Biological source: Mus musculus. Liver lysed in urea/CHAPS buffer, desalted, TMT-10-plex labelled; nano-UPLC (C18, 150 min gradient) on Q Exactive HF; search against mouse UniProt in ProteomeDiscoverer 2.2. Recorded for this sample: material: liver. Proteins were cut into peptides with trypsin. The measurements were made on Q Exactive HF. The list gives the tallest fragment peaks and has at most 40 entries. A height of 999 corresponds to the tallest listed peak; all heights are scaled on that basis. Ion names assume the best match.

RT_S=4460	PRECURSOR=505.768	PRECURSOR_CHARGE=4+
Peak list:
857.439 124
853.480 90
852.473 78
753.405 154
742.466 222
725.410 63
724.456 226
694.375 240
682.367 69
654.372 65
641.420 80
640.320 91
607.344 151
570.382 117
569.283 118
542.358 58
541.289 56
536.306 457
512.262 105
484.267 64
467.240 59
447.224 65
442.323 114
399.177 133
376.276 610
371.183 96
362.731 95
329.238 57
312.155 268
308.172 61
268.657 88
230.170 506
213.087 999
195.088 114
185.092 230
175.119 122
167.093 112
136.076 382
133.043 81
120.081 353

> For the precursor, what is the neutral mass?
The neutral mass is 2019.043 Da, from (m/z − 1.00728) × 4.

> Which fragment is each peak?
376.28 = y1, 536.31 = y2, 268.66 = y2^2, 607.34 = y3, 694.38 = y4, 857.44 = y5, 399.18 = b4, 512.26 = b5, 569.28 = b6, 682.37 = b7, 753.41 = b8, 852.47 = b9, 371.18 = a4, 484.27 = a5, 541.29 = a6, 654.37 = a7, 725.41 = a8, 167.09 = int GH-28, 185.09 = int PD-28, 195.09 = int GH, 213.09 = int PD, 308.17 = int GHI, 312.16 = int VPD, 120.08 = immonium F, 133.04 = immonium C(cam), 136.08 = immonium Y, 230.17 = cleaved tag

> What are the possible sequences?
GFGHIGIAVPDVYSAC[+57.0215]K[+229.1629]
How sure: 99%
Alternatives: -

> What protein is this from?
Lactoylglutathione lyase (Glo1, Q9CPU0), residues 124 to 140.

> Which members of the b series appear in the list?
b4, b5, b6, b7, b8 and b9.

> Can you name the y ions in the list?
y1, y2, y3, y4 and y5.

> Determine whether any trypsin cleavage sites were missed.
Missed cleavages: none.